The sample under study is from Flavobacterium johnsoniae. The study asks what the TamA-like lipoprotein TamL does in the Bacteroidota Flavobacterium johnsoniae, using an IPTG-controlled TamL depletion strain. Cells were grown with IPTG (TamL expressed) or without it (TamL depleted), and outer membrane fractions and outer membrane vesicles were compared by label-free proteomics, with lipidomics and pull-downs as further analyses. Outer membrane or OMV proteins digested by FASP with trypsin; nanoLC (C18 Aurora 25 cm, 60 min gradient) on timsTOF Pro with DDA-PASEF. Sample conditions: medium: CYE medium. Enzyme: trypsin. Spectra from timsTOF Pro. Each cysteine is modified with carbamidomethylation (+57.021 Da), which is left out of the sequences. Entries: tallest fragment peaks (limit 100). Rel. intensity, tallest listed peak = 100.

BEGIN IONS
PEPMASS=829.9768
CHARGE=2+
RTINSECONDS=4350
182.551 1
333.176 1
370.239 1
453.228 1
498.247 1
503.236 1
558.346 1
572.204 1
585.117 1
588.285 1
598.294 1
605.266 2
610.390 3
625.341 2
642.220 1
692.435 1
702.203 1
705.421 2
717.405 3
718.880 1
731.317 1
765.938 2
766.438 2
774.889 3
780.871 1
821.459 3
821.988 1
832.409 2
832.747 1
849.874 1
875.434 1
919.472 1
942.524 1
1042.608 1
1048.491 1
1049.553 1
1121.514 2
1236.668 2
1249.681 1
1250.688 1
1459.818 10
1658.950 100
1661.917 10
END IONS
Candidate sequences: {"KAPITVANFVTLAEGK": "90%"}
Bonds covered: 6 of 15 | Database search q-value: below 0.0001
Marked peaks: 333.176 (y3); 717.405 (y7); 1049.553 (y10); 1249.681 (y12); 625.341 (y12 2+); 1459.818 (y14); 765.938 (y15 2+); 610.390 (b6); 942.524 (b9); 821.459 (precursor-NH3 2+); 1658.950 (precursor); 766.438 (y15 2+ iso1); 1250.688 (y12 iso1)